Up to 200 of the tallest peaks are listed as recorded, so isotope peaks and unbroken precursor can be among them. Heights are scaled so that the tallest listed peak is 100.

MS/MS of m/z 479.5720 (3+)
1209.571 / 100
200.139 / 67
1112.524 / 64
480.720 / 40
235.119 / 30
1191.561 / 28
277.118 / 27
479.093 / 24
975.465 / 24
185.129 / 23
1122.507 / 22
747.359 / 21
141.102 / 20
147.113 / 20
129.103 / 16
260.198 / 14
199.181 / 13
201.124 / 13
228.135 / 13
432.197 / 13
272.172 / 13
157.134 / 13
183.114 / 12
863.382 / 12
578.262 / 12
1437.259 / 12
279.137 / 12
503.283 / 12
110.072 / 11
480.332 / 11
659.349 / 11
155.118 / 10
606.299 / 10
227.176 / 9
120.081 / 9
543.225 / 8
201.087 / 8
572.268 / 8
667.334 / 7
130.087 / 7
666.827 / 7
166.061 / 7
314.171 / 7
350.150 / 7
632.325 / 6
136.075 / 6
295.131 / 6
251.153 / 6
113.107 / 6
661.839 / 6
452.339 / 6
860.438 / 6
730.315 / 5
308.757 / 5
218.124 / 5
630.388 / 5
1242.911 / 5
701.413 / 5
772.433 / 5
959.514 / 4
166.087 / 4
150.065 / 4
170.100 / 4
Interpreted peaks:
110.072: imm. H
129.103: y1-H2O
130.087: y1-NH3
147.113: y1
200.139: a2
228.135: b2
235.119: int. PH
260.198: y2
503.283: y4
578.262: int. PHDID
632.325: y5
661.839: y11^2
747.359: y6
860.438: y7
975.465: y8
1112.524: y9
1191.561: y10-H2O
1209.571: y10
Interpretation: NLPHDIDENELK
ID confidence: 99%
Mods: none
Chemical formula: C61H97N17O23
Matched intensity: 49%
Cleavages seen: 10 of 11
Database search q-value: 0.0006
Precursor neutral mass: 1435.694 Da
Specificity: one end was not made by the enzyme
Order taken from the database: N9-E10

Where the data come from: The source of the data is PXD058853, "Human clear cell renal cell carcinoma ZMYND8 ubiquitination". Source organism: Homo sapiens. The sample: strain: HEK293T; material: cell lysate immunoprecipitate; genotype: overexpression of tagged ZMYND8, ubiquitin and SPOP. Enzyme used for proteolysis: trypsin. The instrument used was LTQ Orbitrap Elite. Fragments with a clear isotope pattern were recalculated as singly charged ions.